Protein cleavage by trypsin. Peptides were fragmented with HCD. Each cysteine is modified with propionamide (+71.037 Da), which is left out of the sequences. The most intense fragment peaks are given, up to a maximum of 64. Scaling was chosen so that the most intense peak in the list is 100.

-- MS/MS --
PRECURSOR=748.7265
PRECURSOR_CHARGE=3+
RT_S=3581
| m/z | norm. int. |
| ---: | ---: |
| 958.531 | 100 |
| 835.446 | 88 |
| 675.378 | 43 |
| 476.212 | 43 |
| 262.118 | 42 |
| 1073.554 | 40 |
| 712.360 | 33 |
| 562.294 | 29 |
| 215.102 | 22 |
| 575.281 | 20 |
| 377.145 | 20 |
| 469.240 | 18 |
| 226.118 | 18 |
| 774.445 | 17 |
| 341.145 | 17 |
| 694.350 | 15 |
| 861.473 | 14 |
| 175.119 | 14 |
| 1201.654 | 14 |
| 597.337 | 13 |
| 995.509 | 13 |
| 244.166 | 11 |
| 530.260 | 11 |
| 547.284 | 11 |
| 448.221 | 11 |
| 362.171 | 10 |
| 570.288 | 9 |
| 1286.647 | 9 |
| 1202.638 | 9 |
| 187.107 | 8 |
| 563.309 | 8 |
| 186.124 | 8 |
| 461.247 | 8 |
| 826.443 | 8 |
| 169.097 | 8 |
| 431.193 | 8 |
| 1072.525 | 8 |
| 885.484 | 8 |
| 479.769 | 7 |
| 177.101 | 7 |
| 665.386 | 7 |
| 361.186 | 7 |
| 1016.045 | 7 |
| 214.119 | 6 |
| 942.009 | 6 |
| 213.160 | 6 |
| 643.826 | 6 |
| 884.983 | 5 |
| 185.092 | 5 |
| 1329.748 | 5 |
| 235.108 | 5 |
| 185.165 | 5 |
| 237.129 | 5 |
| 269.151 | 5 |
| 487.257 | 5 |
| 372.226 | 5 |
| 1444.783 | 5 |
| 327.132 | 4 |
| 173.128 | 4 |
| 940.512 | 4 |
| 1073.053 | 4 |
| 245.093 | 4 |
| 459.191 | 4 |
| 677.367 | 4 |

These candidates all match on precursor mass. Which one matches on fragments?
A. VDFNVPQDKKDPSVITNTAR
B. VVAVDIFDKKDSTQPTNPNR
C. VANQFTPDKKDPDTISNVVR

Candidate A, VDFNVPQDKKDPSVITNTAR. Matched b and y ions stand at 22 for A, 2 for B and 2 for C.

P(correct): 99%
Identified fragments:
175.12 → y1
185.09 → internal PS
185.17 → internal VI-CO
186.12 → internal NV-CO
187.11 → a2
213.16 → internal VI
214.12 → internal NV
215.10 → b2
226.12 → internal PQ
262.12 → internal FN
341.15 → internal PQD
361.19 → internal FNV
362.17 → b3
372.23 → internal DKK
377.15 → internal DFN
448.22 → a4
459.19 → b4-NH3
461.25 → y4
469.24 → internal PQDK
476.21 → b4
479.77 → y9 2+
547.28 → a5
562.29 → y5
575.28 → b5
597.34 → internal PQDKK
643.83 → b11 2+
675.38 → y6
712.36 → internal PQDKKD
774.45 → y7
826.44 → y15-H2O 2+
835.45 → y15 2+
861.47 → y8
884.98 → y16 2+
885.48 → y16 2+ isotope
940.51 → y9-H2O
942.01 → y17 2+
958.53 → y9
1073.05 → y19 2+
1073.55 → y10
1201.65 → y11
1286.65 → b11
1329.75 → y12
1444.78 → y13